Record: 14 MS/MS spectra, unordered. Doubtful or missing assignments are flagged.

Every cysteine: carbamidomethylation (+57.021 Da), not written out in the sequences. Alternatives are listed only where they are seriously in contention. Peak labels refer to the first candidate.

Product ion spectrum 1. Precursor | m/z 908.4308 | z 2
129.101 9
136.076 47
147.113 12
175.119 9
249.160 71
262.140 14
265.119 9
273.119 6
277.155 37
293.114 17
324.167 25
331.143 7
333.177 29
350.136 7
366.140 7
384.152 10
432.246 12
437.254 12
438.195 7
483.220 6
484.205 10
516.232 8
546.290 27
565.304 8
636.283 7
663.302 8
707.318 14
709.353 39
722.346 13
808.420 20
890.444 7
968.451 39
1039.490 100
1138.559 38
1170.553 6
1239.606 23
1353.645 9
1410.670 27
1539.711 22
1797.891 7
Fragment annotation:
| m/z | ion |
|---|---|
| 147.113 | y1 |
| 262.140 | y2 |
| 333.177 | y3 |
| 432.246 | y4 |
| 546.290 | y5 |
| 709.353 | y6 |
| 808.420 | y7 |
| 968.451 | y8 |
| 1039.490 | y9 |
| 1138.559 | y10 |
| 1239.606 | y11 |
| 1353.645 | y12 |
| 1410.670 | y13 |
| 1539.711 | y14 |
| 277.155 | b2 |
| 129.101 | y1-H2O |
| 249.160 | a2 |
| 265.119 | YE-CO internal |
| 273.119 | GNT internal |
| 293.114 | YE internal |
| 331.143 | VAC internal |
| 350.136 | YEG internal |
| 136.076 | Imm-Y |
Proposed sequence: IYEGNTVACVYNVADK
Confidence: very high
Protein: UDP-N-acetylmuramoylalanine--D-glutamate ligase (murD, A0ABY3Z8A0)
Location: 215-230
Order not shown by the fragments: I1-Y2

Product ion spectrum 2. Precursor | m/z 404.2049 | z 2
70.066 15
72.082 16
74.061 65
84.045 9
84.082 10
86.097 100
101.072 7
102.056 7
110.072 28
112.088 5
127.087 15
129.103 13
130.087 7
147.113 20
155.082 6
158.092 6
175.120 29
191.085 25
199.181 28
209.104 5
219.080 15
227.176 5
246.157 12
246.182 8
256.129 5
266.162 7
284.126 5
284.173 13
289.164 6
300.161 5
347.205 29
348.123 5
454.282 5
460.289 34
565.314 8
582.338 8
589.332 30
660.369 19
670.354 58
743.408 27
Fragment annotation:
| m/z | ion |
|---|---|
| 175.120 | y1 |
| 246.157 | y2 |
| 347.205 | y3 |
| 460.289 | y4 |
| 589.332 | y5 |
| 660.369 | y6 |
| 219.080 | b2 |
| 348.123 | b3 |
| 158.092 | y1-NH3 |
| 155.082 | b2-CH4SO |
| 284.126 | b3-CH4SO |
| 191.085 | a2 |
| 74.061 | Imm-T |
| 84.045 | Imm-E-H2O |
| 86.097 | Imm-L/I |
| 102.056 | Imm-E |
| 112.088 | Imm-R-NH3 |
Proposed sequence: M(ox)AELTAR
Confidence: very high
Protein: ATP-dependent Clp protease proteolytic subunit (clpP1, A0ABY3Z778)
Location: 150-156
Order not shown by the fragments: none

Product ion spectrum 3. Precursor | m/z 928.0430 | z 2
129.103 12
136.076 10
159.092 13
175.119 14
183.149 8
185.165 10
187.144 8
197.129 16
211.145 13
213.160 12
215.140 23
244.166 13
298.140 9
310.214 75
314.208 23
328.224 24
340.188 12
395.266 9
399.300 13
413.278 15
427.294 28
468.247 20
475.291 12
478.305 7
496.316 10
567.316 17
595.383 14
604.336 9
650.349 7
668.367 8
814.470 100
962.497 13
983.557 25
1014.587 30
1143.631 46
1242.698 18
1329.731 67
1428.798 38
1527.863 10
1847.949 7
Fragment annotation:
| m/z | ion |
|---|---|
| 475.291 | y4 |
| 604.336 | y5 |
| 814.470 | y7 |
| 1014.587 | y9 |
| 1143.631 | y10 |
| 1242.698 | y11 |
| 1329.731 | y12 |
| 1428.798 | y13 |
| 1527.863 | y14 |
| 215.140 | b2 |
| 328.224 | b3 |
| 427.294 | b4 |
| 129.103 | y1-H2O |
| 197.129 | b2-H2O |
| 310.214 | b3-H2O |
| 595.383 | b6-H2O |
| 187.144 | a2 |
| 399.300 | a4 |
| 183.149 | LP-CO internal |
| 185.165 | IV-CO internal |
| 211.145 | LP internal |
| 213.160 | IV internal |
| 314.208 | TIV internal |
| 340.188 | PLE internal |
| 413.278 | TIVV internal |
| 468.247 | PLEQ internal |
| 567.316 | PLEQV internal |
| 668.367 | PLEQVT internal |
Proposed sequence: ITIVVSVESLPLEQVTK
Confidence: very high
Protein: Acetolactate synthase small subunit (ilvH, A0ABY3YXL2)
Location: 47-63
Order not shown by the fragments: I1-T2, S9-L10, P11-L12, Q14-K17

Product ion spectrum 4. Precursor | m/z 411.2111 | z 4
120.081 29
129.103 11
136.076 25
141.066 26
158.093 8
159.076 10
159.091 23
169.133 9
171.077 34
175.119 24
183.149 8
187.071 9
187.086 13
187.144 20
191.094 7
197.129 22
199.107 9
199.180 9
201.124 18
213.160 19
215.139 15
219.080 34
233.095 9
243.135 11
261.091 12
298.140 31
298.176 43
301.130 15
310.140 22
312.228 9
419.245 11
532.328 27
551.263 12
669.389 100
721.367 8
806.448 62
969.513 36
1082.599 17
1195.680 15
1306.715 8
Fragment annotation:
| m/z | ion |
|---|---|
| 175.119 | y1 |
| 419.245 | y3 |
| 532.328 | y4 |
| 669.389 | y5 |
| 806.448 | y6 |
| 969.513 | y7 |
| 1082.599 | y8 |
| 1195.680 | y9 |
| 187.071 | b2 |
| 158.093 | y1-NH3 |
| 1306.715 | y10-H2O |
| 159.076 | a2 |
| 215.139 | EL-CO internal |
| 233.095 | ME-CO internal |
| 243.135 | EL internal |
| 261.091 | ME internal |
| 301.130 | YH internal |
| 136.076 | Imm-Y |
Proposed sequence: ADMELLYHHLMLR
Confidence: very high
Protein: Linear gramicidin synthase subunit B (lgrB1, A0ABY3YSQ8)
Location: 465-477
Order not shown by the fragments: A1-D2, M3-E4, M11-L12

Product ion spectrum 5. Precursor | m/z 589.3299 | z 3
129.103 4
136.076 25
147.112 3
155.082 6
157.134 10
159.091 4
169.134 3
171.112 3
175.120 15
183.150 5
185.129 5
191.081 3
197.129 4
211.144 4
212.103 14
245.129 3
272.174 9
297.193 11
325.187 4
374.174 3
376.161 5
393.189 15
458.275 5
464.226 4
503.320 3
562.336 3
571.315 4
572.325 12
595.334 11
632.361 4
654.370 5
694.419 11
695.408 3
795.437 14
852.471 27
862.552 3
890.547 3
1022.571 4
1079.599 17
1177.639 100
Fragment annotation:
| m/z | ion |
|---|---|
| 147.112 | y1 |
| 503.320 | y5 |
| 632.361 | y6 |
| 795.437 | y7 |
| 185.129 | b2 |
| 129.103 | y1-H2O |
| 157.134 | a2 |
| 136.076 | Imm-Y |
Proposed sequence: AIVGPTAFTLYEVGTVK
Confidence: high
Protein: Diaminopimelate decarboxylase (lysA1, A0ABY3Z065)
Location: 324-340
Order not shown by the fragments: A1-I2, V3-L10, V13-V16

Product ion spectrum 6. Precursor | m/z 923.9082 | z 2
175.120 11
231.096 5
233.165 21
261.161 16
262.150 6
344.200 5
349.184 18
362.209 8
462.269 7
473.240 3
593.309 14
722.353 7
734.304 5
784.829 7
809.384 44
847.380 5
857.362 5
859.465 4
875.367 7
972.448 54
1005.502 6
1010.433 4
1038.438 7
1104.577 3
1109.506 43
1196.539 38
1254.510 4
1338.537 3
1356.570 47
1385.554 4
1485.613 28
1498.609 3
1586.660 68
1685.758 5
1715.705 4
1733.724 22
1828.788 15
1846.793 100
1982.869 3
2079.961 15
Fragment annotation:
| m/z | ion |
|---|---|
| 175.120 | y1 |
| 262.150 | y2 |
| 349.184 | y3 |
| 462.269 | y4 |
| 593.309 | y5 |
| 722.353 | y6 |
| 809.384 | y7 |
| 972.448 | y8 |
| 1109.506 | y9 |
| 1196.539 | y10 |
| 1356.570 | y11 |
| 1485.613 | y12 |
| 1586.660 | y13 |
| 1733.724 | y14 |
| 261.161 | b2 |
| 362.209 | b3 |
| 875.367 | b7 |
| 1038.438 | b8 |
| 1254.510 | b10 |
| 1385.554 | b11 |
| 734.304 | y12-H2O++ |
| 784.829 | y13-H2O++ |
| 1715.705 | y14-H2O |
| 344.200 | b3-H2O |
| 473.240 | b4-H2O |
| 857.362 | b7-H2O |
| 233.165 | a2 |
| 847.380 | a7 |
| 231.096 | TE internal |
Proposed sequence: LFTECSHYSEMISSR
Confidence: very high
Protein: Pyruvate dehydrogenase (Ubiquinone) (poxB, A0ABY3YVT6)
Location: 121-135
Order not shown by the fragments: none

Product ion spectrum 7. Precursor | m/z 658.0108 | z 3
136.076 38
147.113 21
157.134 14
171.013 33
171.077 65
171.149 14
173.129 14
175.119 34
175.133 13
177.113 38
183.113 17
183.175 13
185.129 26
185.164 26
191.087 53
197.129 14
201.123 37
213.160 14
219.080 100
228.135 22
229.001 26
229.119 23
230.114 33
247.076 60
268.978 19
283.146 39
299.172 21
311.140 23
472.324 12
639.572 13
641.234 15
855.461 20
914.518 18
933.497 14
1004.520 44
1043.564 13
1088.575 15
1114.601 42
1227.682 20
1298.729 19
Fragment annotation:
| m/z | ion |
|---|---|
| 147.113 | y1 |
| 914.518 | y8 |
| 1043.564 | y9 |
| 1114.601 | y10 |
| 1227.682 | y11 |
| 1298.729 | y12 |
| 247.076 | b2 |
| 219.080 | a2 |
| 228.135 | GAV internal |
| 230.114 | TGA internal |
| 299.172 | GAVA internal |
Proposed sequence: DMVTGAVALAEFAHIVAEK
Confidence: high
Protein: Fructose-bisphosphate aldolase (fba2, A0ABY3Z4Z8)
Location: 67-85
Order not shown by the fragments: D1-M2, V3-V7, F12-E18

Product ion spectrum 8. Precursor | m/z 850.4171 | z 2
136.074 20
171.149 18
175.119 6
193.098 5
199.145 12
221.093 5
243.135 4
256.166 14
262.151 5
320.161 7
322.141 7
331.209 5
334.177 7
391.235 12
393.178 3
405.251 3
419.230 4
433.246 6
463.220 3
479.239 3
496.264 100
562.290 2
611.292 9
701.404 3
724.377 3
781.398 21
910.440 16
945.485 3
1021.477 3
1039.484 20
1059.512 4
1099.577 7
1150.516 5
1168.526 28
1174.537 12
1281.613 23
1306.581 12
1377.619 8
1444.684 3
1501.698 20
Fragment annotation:
| m/z | ion |
|---|---|
| 175.119 | y1 |
| 262.151 | y2 |
| 496.264 | y4 |
| 611.292 | y5 |
| 724.377 | y6 |
| 781.398 | y7 |
| 910.440 | y8 |
| 1039.484 | y9 |
| 1168.526 | y10 |
| 1281.613 | y11 |
| 1444.684 | y12 |
| 1501.698 | y13 |
| 199.145 | b2 |
| 256.166 | b3 |
| 419.230 | b4 |
| 479.239 | y4-NH3 |
| 1021.477 | y9-H2O |
| 1150.516 | y10-H2O |
| 171.149 | a2 |
| 391.235 | a4 |
| 193.098 | GY-CO internal |
| 221.093 | GY internal |
| 243.135 | LE internal |
| 320.161 | VGY internal |
| 334.177 | GYL internal |
| 433.246 | VGYL internal |
| 463.220 | GYLE internal |
| 136.074 | Imm-Y |
Proposed sequence: VVGYLEEEGIDPHSR
Confidence: very high
Protein: Glucose-6-phosphate 1-dehydrogenase (zwf, A0ABY3ZA83)
Location: 318-332
Order not shown by the fragments: P12-H13

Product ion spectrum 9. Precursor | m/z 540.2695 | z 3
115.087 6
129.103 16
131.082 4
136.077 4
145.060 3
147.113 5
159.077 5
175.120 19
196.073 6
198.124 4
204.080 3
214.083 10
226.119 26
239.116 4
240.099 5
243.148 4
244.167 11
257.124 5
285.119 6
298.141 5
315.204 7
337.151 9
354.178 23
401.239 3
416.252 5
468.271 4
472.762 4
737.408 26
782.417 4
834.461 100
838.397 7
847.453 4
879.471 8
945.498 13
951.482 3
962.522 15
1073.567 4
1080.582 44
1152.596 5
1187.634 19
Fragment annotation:
| m/z | ion |
|---|---|
| 175.120 | y1 |
| 468.271 | y4 |
| 737.408 | y7 |
| 834.461 | y8 |
| 962.522 | y9 |
| 1187.634 | y11 |
| 145.060 | b2 |
| 945.498 | y9-NH3 |
| 472.762 | y9-H2O++ |
| 214.083 | b3-H2O |
| 285.119 | b4-H2O |
| 131.082 | SA-CO internal |
| 159.077 | SA internal |
| 198.124 | PQ-CO internal |
| 226.119 | PQ internal |
| 239.116 | TH internal |
| 257.124 | QQ internal |
| 298.141 | AEP internal |
| 354.178 | PQQ internal |
Proposed sequence: GSSAEPQQPPATHGVR
Confidence: high
Protein: Sensory transduction protein regX3 (regX2, A0ABY3Z6H5)
Location: 120-135
Order not shown by the fragments: G1-S2, S3-E5, P6-Q7, P10-T12, H13-V15

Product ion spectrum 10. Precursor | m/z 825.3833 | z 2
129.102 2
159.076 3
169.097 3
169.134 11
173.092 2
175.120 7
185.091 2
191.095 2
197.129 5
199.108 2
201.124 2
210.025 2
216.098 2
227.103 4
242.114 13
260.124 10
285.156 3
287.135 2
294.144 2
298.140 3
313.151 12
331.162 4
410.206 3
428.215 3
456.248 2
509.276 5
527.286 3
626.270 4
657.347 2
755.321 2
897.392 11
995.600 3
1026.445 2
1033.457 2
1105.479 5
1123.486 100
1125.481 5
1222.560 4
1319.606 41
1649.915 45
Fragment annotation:
| m/z | ion |
|---|---|
| 175.120 | y1 |
| 626.270 | y5 |
| 755.321 | y6 |
| 897.392 | y8 |
| 1026.445 | y9 |
| 1123.486 | y10 |
| 1222.560 | y11 |
| 1319.606 | y12 |
| 159.076 | b2 |
| 260.124 | b3 |
| 331.162 | b4 |
| 428.215 | b5 |
| 527.286 | b6 |
| 1105.479 | y10-H2O |
| 242.114 | b3-H2O |
| 313.151 | b4-H2O |
| 410.206 | b5-H2O |
| 509.276 | b6-H2O |
| 169.097 | AP internal |
| 169.134 | PV-CO internal |
| 173.092 | TA internal |
| 197.129 | PV internal |
| 199.108 | PE-CO internal |
| 227.103 | PE internal |
| 298.140 | PEA internal |
Proposed sequence: TGTAPVPEAAESCGFR
Confidence: very high
Protein: D,D-dipeptide-binding periplasmic protein DdpA (ddpA3, A0ABY3Z9R7)
Location: 80-95
Order not shown by the fragments: T1-G2, S12-F15

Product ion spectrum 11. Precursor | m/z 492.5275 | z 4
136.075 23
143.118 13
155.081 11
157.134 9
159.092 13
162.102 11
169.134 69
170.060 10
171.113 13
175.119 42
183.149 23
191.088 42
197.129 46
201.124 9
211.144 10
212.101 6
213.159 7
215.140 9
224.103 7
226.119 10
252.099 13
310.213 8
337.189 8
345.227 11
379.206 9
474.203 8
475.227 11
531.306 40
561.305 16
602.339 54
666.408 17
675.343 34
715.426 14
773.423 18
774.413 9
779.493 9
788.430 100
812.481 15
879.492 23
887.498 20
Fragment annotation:
| m/z | ion |
|---|---|
| 175.119 | y1 |
| 666.408 | y6 |
| 779.493 | y7 |
| 159.092 | b3++ |
Proposed sequence: SKTETLATDQLLAAVHLR
Confidence: low

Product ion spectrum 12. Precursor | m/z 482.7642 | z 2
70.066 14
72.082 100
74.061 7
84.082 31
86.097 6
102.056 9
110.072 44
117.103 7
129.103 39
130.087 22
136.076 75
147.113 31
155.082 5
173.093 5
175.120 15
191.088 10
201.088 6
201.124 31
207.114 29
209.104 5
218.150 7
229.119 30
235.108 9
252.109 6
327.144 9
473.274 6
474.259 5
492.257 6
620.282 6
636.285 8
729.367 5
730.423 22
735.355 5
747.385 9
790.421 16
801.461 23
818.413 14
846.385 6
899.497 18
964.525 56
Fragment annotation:
| m/z | ion |
|---|---|
| 147.113 | y1 |
| 218.150 | y2 |
| 473.274 | y5 |
| 730.423 | y7 |
| 801.461 | y8 |
| 235.108 | b2 |
| 492.257 | b4 |
| 747.385 | b7 |
| 818.413 | b8 |
| 129.103 | y1-H2O |
| 130.087 | y1-NH3 |
| 201.124 | y2-NH3 |
| 729.367 | b7-H2O |
| 207.114 | a2 |
| 790.421 | a8 |
| 964.525 | parent |
| 155.082 | PG internal |
| 173.093 | AT internal |
| 70.066 | Imm-P |
| 74.061 | Imm-T |
| 84.082 | Imm-K-NH3 |
| 136.076 | Imm-Y |
Proposed sequence: YATRPGTAK
Confidence: very high
Protein: ATP phosphoribosyltransferase (hisG, A0ABY3ZBY5)
Location: 94-102
Order not shown by the fragments: T3-R4, P5-T7

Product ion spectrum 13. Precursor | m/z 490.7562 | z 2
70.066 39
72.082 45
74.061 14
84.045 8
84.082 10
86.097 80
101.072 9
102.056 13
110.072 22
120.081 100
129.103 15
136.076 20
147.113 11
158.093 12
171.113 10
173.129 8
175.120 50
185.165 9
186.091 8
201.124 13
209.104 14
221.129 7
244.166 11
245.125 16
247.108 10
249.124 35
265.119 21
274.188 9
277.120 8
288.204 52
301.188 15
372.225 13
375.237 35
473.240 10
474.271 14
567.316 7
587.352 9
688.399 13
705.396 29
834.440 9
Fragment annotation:
| m/z | ion |
|---|---|
| 175.120 | y1 |
| 288.204 | y2 |
| 474.271 | y4 |
| 587.352 | y5 |
| 688.399 | y6 |
| 158.093 | y1-NH3 |
| 834.440 | y7-NH3 |
| 102.056 | a1 |
| 265.119 | a2 |
| 74.061 | Imm-T |
| 84.045 | Imm-E-H2O |
| 86.097 | Imm-L/I |
| 136.076 | Imm-Y |
Proposed sequence: EYTLADLR
Confidence: very high
Protein: Thiol-disulfide oxidoreductase YkuV (ykuV, A0ABY3Z2H3)
Location: 33-40
Order not shown by the fragments: E1-Y2, A5-D6

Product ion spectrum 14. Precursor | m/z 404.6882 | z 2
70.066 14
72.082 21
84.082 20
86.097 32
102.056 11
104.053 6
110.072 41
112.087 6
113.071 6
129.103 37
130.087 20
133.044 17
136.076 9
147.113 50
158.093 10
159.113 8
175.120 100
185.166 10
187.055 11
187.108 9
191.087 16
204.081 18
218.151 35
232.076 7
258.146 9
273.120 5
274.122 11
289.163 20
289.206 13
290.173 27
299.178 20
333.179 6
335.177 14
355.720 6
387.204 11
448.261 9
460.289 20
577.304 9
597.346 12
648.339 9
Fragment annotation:
| m/z | ion |
|---|---|
| 147.113 | y1 |
| 335.177 | y3 |
| 448.261 | y4 |
| 577.304 | y5 |
| 648.339 | y6 |
| 232.076 | b2 |
| 129.103 | y1-H2O |
| 130.087 | y1-NH3 |
| 133.044 | a1 |
| 204.081 | a2 |
| 84.082 | Imm-K-NH3 |
| 86.097 | Imm-L/I |
| 102.056 | Imm-E |
| 104.053 | Imm-M |
Proposed sequence: CAELGMK
Confidence: very high
Protein: D-lactate dehydrogenase (ldhA, A0ABY3Z962)
Location: 180-186
Order not shown by the fragments: G5-M6

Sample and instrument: This one is from Streptomyces rimosus subsp. rimosus. The digest was prepared with trypsin. Data acquired on Q Exactive HF. These are deconvoluted peaks, so an ion of higher charge, the precursor included, can appear at its 1+ m/z.